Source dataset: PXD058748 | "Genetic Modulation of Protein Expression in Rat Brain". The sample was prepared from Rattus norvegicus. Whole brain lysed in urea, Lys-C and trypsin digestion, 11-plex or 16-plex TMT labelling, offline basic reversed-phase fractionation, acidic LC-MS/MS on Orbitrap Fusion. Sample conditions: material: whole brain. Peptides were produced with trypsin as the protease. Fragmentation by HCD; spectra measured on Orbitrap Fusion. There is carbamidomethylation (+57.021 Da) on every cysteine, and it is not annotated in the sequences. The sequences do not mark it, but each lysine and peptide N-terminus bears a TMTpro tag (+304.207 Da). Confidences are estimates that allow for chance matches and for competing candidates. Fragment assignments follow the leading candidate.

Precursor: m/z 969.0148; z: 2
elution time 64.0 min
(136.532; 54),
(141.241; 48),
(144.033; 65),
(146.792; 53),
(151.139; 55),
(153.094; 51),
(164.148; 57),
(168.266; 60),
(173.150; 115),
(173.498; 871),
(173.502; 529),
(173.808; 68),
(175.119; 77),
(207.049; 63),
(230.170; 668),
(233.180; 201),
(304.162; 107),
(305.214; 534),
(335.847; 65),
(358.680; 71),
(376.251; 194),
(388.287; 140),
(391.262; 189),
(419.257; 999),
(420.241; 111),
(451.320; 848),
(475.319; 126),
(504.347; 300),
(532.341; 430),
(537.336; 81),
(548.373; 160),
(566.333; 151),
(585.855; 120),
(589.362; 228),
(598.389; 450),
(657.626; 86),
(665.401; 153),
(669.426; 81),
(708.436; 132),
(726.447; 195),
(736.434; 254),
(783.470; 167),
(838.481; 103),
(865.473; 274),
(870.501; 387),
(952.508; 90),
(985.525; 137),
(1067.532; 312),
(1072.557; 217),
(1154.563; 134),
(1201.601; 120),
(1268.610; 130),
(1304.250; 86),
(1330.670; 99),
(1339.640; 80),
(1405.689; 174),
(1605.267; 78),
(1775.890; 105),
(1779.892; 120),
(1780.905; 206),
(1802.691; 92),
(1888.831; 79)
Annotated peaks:
m/z 451.320: y1 +K
m/z 598.389: y2 +F
m/z 669.426: y3 +A
m/z 726.447: y4 +G
m/z 783.470: y5 +G
m/z 870.501: y6 +S
m/z 985.525: y7 +D
m/z 1072.557: y8 +S
m/z 1201.601: y9 +E
m/z 1405.689: y11 +GF
m/z 419.257: b1 +N
m/z 532.341: b2 +I
m/z 589.362: b3 +G
m/z 736.434: b4 +F
m/z 865.473: b5 +E
m/z 952.508: b6 +S
m/z 1067.532: b7 +D
m/z 1154.563: b8 +S
m/z 1268.610: b10 +GG
m/z 1339.640: b11 +A
m/z 708.436: y4-H2O
m/z 1330.670: y10-H2O
m/z 391.262: a1
m/z 504.347: a2
m/z 305.214: tag ion
Leading candidate: NIGFESDSGGAFK [high]
Modifications: only the fixed ones
Formula: C74[13C]14H135N17[15N]4O27
Monoisotopic mass: 1936.0187 Da
Mass error: -1.9 ppm
Matched intensity: 56%
Cleavages seen: 12 of 12
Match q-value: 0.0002
Order taken from the database: none